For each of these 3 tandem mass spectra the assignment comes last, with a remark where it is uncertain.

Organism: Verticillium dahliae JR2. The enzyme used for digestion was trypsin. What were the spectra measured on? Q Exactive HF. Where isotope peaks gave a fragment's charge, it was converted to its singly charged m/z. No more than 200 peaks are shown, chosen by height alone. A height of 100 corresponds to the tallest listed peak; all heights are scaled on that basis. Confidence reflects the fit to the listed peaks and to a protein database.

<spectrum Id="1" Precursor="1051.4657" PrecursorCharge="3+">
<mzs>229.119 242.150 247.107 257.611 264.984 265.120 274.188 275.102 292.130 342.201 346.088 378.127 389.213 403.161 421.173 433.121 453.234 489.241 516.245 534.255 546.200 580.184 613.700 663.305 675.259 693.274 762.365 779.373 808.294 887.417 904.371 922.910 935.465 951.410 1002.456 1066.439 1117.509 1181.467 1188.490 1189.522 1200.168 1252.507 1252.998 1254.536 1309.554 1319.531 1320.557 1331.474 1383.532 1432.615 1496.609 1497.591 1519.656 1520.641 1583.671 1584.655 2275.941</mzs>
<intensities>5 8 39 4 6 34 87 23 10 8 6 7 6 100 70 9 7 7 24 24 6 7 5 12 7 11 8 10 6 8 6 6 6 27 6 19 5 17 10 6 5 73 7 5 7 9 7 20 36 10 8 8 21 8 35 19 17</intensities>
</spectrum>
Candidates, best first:
1. EYQLLDISDDDFLSLMADDGDM(ox)KDDVR via the M+2 peak [99%]
Backbone bonds with an ion: 14 of 26 | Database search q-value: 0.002 | Organism: Verticillium dahliae
Assigned peaks: 274.188 y2, 389.213 y3, 779.373 y6, 951.410 y8, 1066.439 y9, 1181.467 y10, 1252.507 y11, 1383.532 y12, 1496.609 y13, 1583.671 y14, 2275.941 y20, 421.173 b3, 534.255 b4, 762.365 b6, 887.417 y8-64, 1519.656 y14-64, 275.102 b2-18, 403.161 b3-18, 516.245 b4-18, 265.120 a2, 229.119 int. LD, 242.150 int. QL, 292.130 int. YQ, 342.201 int. LLD, 346.088 int. DDD, 378.127 int. DDF, 433.121 int. SDDD

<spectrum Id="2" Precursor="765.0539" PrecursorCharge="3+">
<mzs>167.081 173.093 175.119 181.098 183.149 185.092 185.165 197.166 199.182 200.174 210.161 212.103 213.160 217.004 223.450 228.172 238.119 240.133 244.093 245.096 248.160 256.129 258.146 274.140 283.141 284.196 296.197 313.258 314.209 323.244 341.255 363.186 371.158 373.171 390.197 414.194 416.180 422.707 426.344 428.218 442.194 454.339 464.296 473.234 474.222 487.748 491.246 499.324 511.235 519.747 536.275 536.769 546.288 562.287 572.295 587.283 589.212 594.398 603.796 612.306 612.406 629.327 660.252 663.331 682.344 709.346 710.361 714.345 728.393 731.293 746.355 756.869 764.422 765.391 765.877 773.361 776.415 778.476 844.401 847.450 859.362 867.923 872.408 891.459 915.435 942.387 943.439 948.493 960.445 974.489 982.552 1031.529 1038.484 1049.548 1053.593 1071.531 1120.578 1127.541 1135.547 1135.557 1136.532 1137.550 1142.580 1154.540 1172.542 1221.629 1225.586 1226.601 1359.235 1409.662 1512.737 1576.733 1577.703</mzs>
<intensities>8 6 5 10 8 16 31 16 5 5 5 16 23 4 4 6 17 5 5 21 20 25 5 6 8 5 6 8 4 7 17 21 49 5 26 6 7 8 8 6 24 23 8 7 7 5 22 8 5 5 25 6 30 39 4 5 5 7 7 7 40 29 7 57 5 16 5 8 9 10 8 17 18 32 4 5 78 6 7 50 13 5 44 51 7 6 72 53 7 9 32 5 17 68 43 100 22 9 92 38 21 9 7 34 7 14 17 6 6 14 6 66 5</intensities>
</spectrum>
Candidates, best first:
1. VIAAHGC(cam)YAQTATTALTAQDTK via the M+1 peak [90%]
Backbone bonds with an ion: 16 of 21 | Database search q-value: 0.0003
Assigned peaks: 248.160 y2, 363.186 y3, 491.246 y4, 562.287 y5, 663.331 y6, 776.415 y7, 847.450 y8, 948.493 y9, 1049.548 y10, 1120.578 y11, 1221.629 y12, 213.160 b2, 284.196 b3, 709.346 b7, 872.408 b8, 943.439 b9, 1172.542 b11, 173.093 y3-18(2+), 473.234 y4-18, 474.222 y4-17, 1031.529 y10-18, 960.445 y18-18(2+), 1154.540 b11-18, 1225.586 b12-18, 714.345 b14-18(2+), 185.165 a2, 256.129 int. TAT-18, 274.140 int. TAT

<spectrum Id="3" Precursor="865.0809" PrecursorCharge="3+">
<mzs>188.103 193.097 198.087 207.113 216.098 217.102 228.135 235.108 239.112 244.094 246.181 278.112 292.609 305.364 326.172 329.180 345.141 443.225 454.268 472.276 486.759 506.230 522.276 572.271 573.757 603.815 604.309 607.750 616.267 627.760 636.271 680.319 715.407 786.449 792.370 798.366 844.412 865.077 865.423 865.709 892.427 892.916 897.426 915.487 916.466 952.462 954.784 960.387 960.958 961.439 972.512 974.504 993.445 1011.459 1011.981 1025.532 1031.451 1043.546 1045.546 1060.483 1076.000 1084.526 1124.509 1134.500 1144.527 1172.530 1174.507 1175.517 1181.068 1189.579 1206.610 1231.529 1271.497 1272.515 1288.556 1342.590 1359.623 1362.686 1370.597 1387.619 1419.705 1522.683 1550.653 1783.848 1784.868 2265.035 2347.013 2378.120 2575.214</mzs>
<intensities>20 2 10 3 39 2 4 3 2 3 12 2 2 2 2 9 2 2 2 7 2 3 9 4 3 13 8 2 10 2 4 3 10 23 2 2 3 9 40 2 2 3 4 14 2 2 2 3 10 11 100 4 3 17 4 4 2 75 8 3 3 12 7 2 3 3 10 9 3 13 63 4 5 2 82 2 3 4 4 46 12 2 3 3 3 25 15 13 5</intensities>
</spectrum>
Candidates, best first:
1. (cam)-SAINETHSNYGGVYAGEASRPEVK [75%]
Assigned peaks: 246.181 y2, 472.276 y4, 715.407 y6, 786.449 y7, 915.487 y8, 972.512 y9, 486.759 y9(2+), 1043.546 y10, 522.276 y10(2+), 1206.610 y11, 603.815 y11(2+), 1362.686 y13, 1419.705 y14, 1783.848 y17, 892.427 y17(2+), 960.958 y18(2+), 1076.000 y20(2+), 2265.035 y21, 2378.120 y22, 1189.579 y22(2+), 216.098 b2, 329.180 b3, 443.225 b4, 572.271 b5, 1011.459 b9, 506.230 b9(2+), 1174.507 b10, 1231.529 b11, 616.267 b11(2+), 1288.556 b12, 1387.619 b13, 1550.653 b14, 454.268 y4-18, 1025.532 y10-18, 952.462 y18-17(2+), 1124.509 y21-17(2+), 1181.068 y22-17(2+), 198.087 b2-18, 792.370 b7-18, 993.445 b9-18, 607.750 b11-17(2+), 636.271 b12-17(2+), 1370.597 b13-17, 188.103 a2, 1359.623 a13, 1522.683 a14, 865.077 prec(3+), 207.113 int. YA-28, 228.135 int. IN, 235.108 int. YA, 239.112 int. TH, 244.094 int. NE, 278.112 int. NY, 326.172 int. PEV, 345.141 int. NET, 217.102 b2 M+1, 1175.517 b10 M+1